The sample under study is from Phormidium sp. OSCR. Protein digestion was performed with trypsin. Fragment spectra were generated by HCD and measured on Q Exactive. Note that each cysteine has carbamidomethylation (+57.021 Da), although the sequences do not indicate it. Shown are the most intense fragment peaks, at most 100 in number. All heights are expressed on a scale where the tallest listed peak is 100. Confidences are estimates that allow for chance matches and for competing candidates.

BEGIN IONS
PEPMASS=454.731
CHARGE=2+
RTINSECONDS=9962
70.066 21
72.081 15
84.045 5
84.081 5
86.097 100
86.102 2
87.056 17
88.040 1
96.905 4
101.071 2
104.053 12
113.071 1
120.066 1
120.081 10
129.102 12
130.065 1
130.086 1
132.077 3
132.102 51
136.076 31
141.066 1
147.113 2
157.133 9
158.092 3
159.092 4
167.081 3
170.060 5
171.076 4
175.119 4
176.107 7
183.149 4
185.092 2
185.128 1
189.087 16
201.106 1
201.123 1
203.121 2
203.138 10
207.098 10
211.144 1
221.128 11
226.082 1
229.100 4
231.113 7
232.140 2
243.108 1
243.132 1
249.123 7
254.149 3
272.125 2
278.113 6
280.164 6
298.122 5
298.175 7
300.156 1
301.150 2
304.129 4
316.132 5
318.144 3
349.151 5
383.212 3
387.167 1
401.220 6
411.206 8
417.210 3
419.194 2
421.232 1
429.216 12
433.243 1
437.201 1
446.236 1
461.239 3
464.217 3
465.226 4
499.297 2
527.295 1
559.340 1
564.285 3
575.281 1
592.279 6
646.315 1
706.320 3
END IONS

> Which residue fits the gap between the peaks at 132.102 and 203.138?
The gap comes to 71.036. The residue that fits is alanine (A), residue mass 71.037.

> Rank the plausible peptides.
* MPSIYNAL, almost certain

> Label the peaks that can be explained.
- 86.097: Imm-L/I
- 132.102: y1
- 136.076: Imm-Y
- 70.066: Imm-P
- 87.056: Imm-N
- 429.216: b4
- 104.053: Imm-M
- 203.138: y2
- 411.206: b4-H2O
- 298.175: internal PSI
- 592.279: b5
- 280.164: internal PSI-H2O
- 401.220: a4
- 278.113: internal YN
- 298.122: b3-H2O
- 316.132: b3
- 349.151: internal YNA
- 229.100: b2
- 706.320: b6
- 461.239: internal PSIY
- 167.081: internal PS-H2O
- 564.285: a5
- 185.092: internal PS
- 185.128: y2-H2O
- 201.123: internal SI
- 575.281: internal PSIYN
- 646.315: internal PSIYNA
- 300.156: y3-NH3
- 201.106: a2

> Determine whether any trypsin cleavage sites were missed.
None.

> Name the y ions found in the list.
y1 and y2.

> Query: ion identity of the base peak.
The peak at m/z 86.097 is assigned to Imm-L/I, which represents the immonium ion of leucine or isoleucine.

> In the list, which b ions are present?
b2, b3, b4, b5 and b6.